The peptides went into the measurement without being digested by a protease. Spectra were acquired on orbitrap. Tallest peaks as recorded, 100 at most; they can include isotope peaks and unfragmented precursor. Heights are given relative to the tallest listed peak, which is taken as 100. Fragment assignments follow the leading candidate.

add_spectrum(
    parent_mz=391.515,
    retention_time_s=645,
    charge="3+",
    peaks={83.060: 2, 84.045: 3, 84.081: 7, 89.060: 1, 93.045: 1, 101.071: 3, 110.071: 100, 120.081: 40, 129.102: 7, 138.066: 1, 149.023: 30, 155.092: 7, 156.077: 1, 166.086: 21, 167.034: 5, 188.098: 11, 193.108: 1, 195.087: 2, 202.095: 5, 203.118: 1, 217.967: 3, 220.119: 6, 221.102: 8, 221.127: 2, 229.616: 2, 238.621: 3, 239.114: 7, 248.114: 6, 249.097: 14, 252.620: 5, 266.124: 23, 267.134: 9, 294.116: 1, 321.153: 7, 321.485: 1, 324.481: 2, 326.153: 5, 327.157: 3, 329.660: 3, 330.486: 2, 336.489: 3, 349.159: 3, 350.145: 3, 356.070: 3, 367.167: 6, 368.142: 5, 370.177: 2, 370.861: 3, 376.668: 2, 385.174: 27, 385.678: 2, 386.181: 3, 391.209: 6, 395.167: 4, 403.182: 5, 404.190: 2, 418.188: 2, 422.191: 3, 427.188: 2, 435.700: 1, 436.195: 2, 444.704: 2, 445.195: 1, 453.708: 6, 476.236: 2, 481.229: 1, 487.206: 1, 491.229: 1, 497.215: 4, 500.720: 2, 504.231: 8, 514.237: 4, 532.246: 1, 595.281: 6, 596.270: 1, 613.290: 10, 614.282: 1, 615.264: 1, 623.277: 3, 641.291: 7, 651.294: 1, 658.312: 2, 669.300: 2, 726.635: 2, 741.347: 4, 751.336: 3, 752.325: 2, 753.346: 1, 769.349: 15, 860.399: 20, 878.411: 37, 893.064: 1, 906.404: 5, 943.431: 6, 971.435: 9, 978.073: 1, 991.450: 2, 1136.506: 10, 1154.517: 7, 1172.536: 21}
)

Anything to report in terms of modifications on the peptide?
Negative.

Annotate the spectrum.
84.045,immonium Q-17
101.071,immonium Q
110.071,immonium H
120.081,immonium F
166.086,y1
202.095,b3(2+)
221.102,internal-HT-18
239.114,internal-HT
248.114,b2-18
249.097,b2-17
252.620,b4(2+)
266.124,b2
267.134,y2
321.153,b5(2+)
326.153,y5-18(2+)
376.668,b6-17(2+)
385.174,b6(2+)
385.678,b6(2+) M+1
386.181,y3-18
403.182,b3
444.704,b7-18(2+)
445.195,b7-17(2+)
453.708,b7(2+)
476.236,a4
487.206,b4-17
504.231,b4
514.237,y4-18
532.246,y4
623.277,b5-18
641.291,b5
651.294,y5-18
669.300,y5
751.336,b6-18
752.325,b6-17
769.349,b6
878.411,a7
906.404,b7
1172.536,precursor

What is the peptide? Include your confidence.
HQHTHQHTF [almost certain]

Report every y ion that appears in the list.
y1, y2, y4 and y5.